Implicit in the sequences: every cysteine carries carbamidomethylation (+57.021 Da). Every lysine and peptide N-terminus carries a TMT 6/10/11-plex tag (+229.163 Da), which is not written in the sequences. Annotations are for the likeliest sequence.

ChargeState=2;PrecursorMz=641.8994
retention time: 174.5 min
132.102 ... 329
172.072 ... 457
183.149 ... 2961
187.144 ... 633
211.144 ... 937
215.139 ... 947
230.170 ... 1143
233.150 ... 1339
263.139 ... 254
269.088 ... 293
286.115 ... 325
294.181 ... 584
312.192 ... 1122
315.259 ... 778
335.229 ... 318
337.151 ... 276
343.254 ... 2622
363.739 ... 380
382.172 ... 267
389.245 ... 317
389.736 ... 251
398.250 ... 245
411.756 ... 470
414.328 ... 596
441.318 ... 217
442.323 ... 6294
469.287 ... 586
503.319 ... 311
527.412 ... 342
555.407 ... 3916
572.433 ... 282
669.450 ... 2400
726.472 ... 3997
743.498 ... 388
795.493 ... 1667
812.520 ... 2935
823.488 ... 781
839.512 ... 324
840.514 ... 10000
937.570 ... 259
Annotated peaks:
ion	m/z
y1	132.10
internal NG	172.07
internal PI-CO	183.15
internal PI	211.14
y2-H2O	215.14
whole tag	230.17
y2	233.15
internal NGN	286.12
internal PIT-H2O	294.18
internal PIT	312.19
a1	315.26
b1	343.25
a2	414.33
b2	442.32
a3	527.41
b3	555.41
b4	669.45
b5	726.47
a6	812.52
b6-NH3	823.49
b6	840.51
b7	937.57
Best hit: LVINGNPITI (prob. 0.99)
Formula: C56[13C]4H104N13[15N]O16
Calculated mass: 1281.7859 Da
Precursor error: -1.3 ppm
Backbone bonds with an ion: 9 of 9
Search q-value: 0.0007
Termini: one end was not made by the enzyme
Order not fixed by the main ion series: none

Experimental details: Material from Homo sapiens was analysed. Conditions of this sample: material: lung tissue; clinical group: never-smoker lung adenocarcinoma without EGFR or ALK alteration; extract: tryptic peptides, high-pH reversed-phase fraction, global proteome; fraction: 19. Peptides were produced with trypsin as the protease. How were the spectra acquired? On Q Exactive, using HCD.